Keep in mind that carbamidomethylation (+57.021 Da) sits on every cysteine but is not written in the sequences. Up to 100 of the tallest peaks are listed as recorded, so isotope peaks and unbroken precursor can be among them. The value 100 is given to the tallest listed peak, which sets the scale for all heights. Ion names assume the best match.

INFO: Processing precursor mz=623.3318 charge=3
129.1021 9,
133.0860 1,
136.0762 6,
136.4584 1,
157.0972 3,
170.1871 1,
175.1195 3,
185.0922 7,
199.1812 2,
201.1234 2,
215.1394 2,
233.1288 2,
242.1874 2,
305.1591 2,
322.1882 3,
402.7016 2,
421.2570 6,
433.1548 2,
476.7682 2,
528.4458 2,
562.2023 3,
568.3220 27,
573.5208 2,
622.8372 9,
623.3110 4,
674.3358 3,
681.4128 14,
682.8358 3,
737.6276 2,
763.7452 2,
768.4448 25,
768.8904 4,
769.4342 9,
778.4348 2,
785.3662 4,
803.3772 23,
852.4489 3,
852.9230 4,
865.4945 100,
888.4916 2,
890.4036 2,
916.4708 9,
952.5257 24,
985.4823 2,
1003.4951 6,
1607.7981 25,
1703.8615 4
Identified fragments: y1 (175.1195), y2 (322.1882), y3 (421.2570), y4 (568.3220), y5 (681.4128), y6 (768.4448), y7 (865.4945), y8 (952.5257), y8++ (476.7682), b2 (242.1874), b6 (674.3358), b7 (803.3772), b8 (916.4708), b9 (1003.4951), y2-NH3 (305.1591), b7-H2O (785.3662), b9-H2O (985.4823), SP-CO internal (157.0972), SP internal (185.0922), IS internal (201.1234), TDSE internal (433.1548)
Assignment: IKTDSEEISPSLFVFR - 0.98
Modifications: none | Chemical formula: C85H134N20O27 | Monoisotopic mass: 1866.9727 Da | Mass error: +0.4 ppm | Intensity explained: 72% | Bonds covered: 11 of 15 | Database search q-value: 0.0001 | Protein match: Probable RNA polymerase II nuclear localization protein SLC7A6OS (LOC113501196, A0A7E5WBH8) | Location: 28-43 | Residues whose order the peaks leave open: I1-K2, T3-E6

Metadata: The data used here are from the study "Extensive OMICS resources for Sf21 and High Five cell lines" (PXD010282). The study's record names Spodoptera frugiperda and Trichoplusia ni. Sample details: strain: High Five; material: cells; extract: tryptic peptides, high pH reversed-phase prefractionated; method: MaxQuant Andromeda peak list, HCD FTMS. The protein sample was treated with trypsin for digestion. Fragment m/z values are singly charged equivalents where a charge could be assigned, and as recorded otherwise.